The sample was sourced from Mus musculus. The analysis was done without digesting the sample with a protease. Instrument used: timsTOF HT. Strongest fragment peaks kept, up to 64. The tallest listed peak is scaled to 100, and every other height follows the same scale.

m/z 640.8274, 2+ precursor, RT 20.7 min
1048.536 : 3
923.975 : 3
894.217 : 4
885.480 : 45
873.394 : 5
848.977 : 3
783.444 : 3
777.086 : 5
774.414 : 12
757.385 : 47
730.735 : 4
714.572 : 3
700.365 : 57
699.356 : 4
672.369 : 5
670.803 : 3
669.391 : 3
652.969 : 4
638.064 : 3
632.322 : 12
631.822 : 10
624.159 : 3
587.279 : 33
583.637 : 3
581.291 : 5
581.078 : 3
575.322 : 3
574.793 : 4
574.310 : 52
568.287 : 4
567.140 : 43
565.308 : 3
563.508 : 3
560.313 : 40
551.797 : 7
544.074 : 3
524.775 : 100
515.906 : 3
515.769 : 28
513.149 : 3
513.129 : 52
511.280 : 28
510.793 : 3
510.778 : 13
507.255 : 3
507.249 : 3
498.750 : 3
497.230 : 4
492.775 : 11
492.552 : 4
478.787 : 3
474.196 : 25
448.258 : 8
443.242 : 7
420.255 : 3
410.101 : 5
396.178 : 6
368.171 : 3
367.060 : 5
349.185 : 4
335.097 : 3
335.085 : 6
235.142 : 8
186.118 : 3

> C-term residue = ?
Aspartate, i.e. D.

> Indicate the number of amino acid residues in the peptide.
Residues: 11.

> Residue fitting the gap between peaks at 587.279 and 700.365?
Gap 113.086: leucine or isoleucine (L/I), residue mass 113.084.

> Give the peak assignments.
349.185 GKY internal | 396.178 y3 | 443.242 b8++ | 448.258 GKYV internal | 474.196 b4 | 507.249 y4-NH3 | 515.769 b9-H2O++ | 524.775 b9++ | 565.308 b10-H2O++ | 574.310 b10++ | 581.291 y5 | 587.279 b5 | 631.822 parent-H2O++ | 632.322 parent-NH3++ | 672.369 a6 | 700.365 b6 | 757.385 b7 | 885.480 b8 | 1048.536 b9

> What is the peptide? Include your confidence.
RDSDILGKYVD [0.99]